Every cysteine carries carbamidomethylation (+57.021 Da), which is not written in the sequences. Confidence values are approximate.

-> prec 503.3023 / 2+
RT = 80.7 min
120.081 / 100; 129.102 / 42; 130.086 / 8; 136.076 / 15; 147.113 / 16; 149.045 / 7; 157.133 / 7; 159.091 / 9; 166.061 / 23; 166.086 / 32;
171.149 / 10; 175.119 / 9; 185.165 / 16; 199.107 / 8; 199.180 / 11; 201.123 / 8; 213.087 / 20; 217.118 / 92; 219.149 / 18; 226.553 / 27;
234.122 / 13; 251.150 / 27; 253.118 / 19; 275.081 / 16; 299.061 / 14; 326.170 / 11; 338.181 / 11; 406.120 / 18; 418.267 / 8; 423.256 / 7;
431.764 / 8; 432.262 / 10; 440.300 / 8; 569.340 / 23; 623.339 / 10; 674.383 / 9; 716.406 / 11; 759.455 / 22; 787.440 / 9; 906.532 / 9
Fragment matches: y1 (147.113); y4 (418.267); y7 (759.455); y8 (906.532); y1-18 (129.102); y1-17 (130.086); y4-17^2 (201.123); a2 (219.149); imm(F) (120.081)
Proposed peptides:
* VFDIIGLTK - almost certain, 99%
Mods: none | Mass error: -0.6 ppm | Share of listed intensity explained: 31% | Bond coverage: 4 of 8 | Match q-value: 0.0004 | Order taken from the database: D3-I5, G6-T8
Apparently also in the isolation window: RLGIEFAVYEALK (3+, m/z 503.62): b4 (440.300); b5 (569.340); y5 (623.339); b6 (716.406)

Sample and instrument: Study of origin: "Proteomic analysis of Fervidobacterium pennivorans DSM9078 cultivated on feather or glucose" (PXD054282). The specimen is from Fervidobacterium pennivorans DSM 9078. Conditions of this sample: strain: DSM 9078; genome: CP003260. Cleavage enzyme: trypsin. The instrument in this experiment was Orbitrap Exploris 480.